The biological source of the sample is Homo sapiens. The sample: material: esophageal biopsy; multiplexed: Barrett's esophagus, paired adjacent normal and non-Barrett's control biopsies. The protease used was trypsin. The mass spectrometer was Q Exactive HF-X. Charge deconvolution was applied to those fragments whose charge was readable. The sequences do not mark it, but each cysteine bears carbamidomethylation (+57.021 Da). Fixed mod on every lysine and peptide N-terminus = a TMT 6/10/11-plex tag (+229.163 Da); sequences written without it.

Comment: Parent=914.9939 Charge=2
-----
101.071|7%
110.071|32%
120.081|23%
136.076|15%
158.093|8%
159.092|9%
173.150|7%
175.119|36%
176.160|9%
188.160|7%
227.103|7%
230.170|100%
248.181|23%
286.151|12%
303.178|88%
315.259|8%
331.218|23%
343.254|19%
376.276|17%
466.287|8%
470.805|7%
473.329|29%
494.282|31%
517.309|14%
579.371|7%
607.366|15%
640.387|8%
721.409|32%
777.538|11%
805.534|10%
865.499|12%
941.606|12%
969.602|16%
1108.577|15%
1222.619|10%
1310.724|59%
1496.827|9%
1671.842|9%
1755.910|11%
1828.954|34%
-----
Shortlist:
1) TYINPFVSFIDQR (prob. 0.60)
2) TYINPFVSFLDQR (prob. 0.40)
I/L variants: identical fragment masses.
Observed mass: 1827.973 Da
Peak annotations under the best match: 101.071 is Imm-Q, 120.081 is Imm-F, 136.076 is Imm-Y, 158.093 is y1-17, 175.119 is y1, 230.170 is whole tag, 286.151 is y2-17, 303.178 is y2, 331.218 is b1, 466.287 is a2, 494.282 is b2, 579.371 is a3, 607.366 is b3, 721.409 is b4, 1108.577 is y9, 1222.619 is y10